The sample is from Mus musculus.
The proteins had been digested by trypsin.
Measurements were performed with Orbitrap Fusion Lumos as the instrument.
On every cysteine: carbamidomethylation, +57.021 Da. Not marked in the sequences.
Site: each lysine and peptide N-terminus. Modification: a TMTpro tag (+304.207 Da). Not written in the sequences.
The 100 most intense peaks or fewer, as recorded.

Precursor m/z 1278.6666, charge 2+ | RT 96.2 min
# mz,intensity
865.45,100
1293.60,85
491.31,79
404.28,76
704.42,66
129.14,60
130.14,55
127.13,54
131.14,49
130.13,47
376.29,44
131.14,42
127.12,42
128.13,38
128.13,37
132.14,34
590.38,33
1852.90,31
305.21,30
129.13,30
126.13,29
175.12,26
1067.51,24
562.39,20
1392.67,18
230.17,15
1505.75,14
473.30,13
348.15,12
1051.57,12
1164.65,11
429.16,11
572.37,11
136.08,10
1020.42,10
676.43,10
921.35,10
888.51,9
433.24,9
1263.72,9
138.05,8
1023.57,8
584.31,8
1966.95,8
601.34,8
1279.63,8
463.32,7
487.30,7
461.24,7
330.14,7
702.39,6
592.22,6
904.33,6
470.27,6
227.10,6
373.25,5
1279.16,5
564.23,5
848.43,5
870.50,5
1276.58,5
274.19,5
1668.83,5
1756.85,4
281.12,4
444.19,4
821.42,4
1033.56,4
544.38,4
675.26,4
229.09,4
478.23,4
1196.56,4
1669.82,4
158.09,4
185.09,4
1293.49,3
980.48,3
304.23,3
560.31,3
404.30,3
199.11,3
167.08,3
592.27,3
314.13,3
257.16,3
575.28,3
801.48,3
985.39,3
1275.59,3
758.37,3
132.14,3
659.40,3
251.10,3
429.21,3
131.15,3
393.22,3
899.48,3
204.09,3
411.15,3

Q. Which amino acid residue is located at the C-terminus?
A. Arginine, symbol R.

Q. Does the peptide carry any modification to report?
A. Nope.

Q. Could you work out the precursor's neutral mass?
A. The neutral mass is 2555.319 Da, from (m/z − 1.00728) × 2.

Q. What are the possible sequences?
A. VSVNPSYLVPESDYTNNVVR
Posterior probability: 99%

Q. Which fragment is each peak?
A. tag reporter (126.13), tag reporter (127.12), tag reporter (127.13), tag reporter (128.13), tag reporter (128.13), tag reporter (129.13), tag reporter (129.14), tag reporter (130.13), tag reporter (130.14), tag reporter (131.14), tag reporter (131.14), tag reporter (131.15), tag reporter (132.14), tag reporter (132.14), Y immonium (136.08), y1-NH3 (158.09), PS-H2O internal (167.08), y1 (175.12), PS internal (185.09), PE-CO internal (199.11), PE internal (227.10), NN internal (229.09), SY internal (251.10), y2-NH3 (257.16), y2 (274.19), intact tag (305.21), PES internal (314.13), PSY-H2O internal (330.14), PSY internal (348.15), y3 (373.25), a1 (376.29), b1 (404.28), PESD internal (429.16), TNNV internal (429.21), PSYL internal (461.24), a2 (463.32), y4-NH3 (470.27), b2-H2O (473.30), y4 (487.30), b2 (491.31), PSYLV internal (560.31), a3 (562.39), b3-H2O (572.37), y5-NH3 (584.31), b3 (590.38), PESDY internal (592.22), y5 (601.34), a4 (676.43), y6 (702.39), b4 (704.42), b5 (801.48), y7-NH3 (848.43), y7 (865.45), b6-H2O (870.50), b6 (888.51), y8 (980.48), a7 (1023.57), b7-H2O (1033.56), b7 (1051.57), y9 (1067.51), b8 (1164.65), y10 (1196.56), b9 (1263.72), y11-H2O (1275.59), y11-NH3 (1276.58), y11 (1293.60), y12 (1392.67), y13 (1505.75), y14 (1668.83), y16 (1852.90), y17 (1966.95)

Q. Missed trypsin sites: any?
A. No, none.

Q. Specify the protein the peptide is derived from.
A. Protein-lysine 6-oxidase (Lox, P28301), residues 372 to 391.

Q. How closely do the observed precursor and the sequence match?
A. Calculated m/z 1278.6669 implies an error of -0.2 ppm.

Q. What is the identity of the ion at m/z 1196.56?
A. m/z 1196.56 represents y10, namely the last 10 residues (ESDYTNNVVR), charge 1+.